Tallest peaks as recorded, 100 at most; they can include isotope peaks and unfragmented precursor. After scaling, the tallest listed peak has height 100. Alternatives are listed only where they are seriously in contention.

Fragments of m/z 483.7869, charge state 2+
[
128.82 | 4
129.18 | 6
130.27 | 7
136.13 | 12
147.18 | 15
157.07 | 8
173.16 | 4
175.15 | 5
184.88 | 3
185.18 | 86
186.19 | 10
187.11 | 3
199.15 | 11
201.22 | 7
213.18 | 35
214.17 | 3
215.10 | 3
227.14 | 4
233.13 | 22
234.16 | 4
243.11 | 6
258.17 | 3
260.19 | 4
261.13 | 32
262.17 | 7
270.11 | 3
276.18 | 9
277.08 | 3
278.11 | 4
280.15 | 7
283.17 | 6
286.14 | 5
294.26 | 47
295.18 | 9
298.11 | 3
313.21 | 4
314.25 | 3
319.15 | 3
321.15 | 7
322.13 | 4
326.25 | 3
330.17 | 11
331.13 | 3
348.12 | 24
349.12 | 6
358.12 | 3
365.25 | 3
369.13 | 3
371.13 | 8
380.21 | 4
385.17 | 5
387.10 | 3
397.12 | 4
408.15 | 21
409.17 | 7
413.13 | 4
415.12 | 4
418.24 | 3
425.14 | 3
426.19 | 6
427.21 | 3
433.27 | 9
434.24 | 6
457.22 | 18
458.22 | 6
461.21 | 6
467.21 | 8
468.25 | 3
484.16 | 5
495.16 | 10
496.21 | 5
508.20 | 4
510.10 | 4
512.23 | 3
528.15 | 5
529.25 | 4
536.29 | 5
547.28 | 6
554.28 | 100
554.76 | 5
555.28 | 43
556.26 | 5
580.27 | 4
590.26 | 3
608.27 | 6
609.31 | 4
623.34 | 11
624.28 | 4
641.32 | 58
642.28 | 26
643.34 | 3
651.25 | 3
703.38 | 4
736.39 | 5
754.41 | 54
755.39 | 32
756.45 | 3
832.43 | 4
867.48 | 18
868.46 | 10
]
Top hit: VLISPYFK
Confidence: 99%
Modified residues: none; Calculated monoisotopic mass: 965.5586 Da; Matched intensity: 51%; Backbone bonds with an ion: 7 of 7; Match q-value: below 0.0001; Protein's organism: Trichodesmium erythraeum; Observed mass: 965.559 Da
Matched peaks: y1 (147.18) | y2 (294.26) | y3 (457.22) | y4 (554.28) | y5 (641.32) | y6 (754.41) | y7 (867.48) | b2 (213.18) | b3 (326.25) | y2-H2O (276.18) | y5-H2O (623.34) | y6-H2O (736.39) | a2 (185.18) | imm. Y (136.13) | y3 13C (458.22) | y5 13C (642.28) | y6 13C (755.39) | y7 13C (868.46)

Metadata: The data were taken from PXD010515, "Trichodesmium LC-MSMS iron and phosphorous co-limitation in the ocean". The biological source of the sample is Trichodesmium erythraeum IMS101. Recorded for this sample: strain: IMS101. The protease here was trypsin. MS instrument: Orbitrap Fusion. Expect fragment mass errors of up to 0.5 m/z.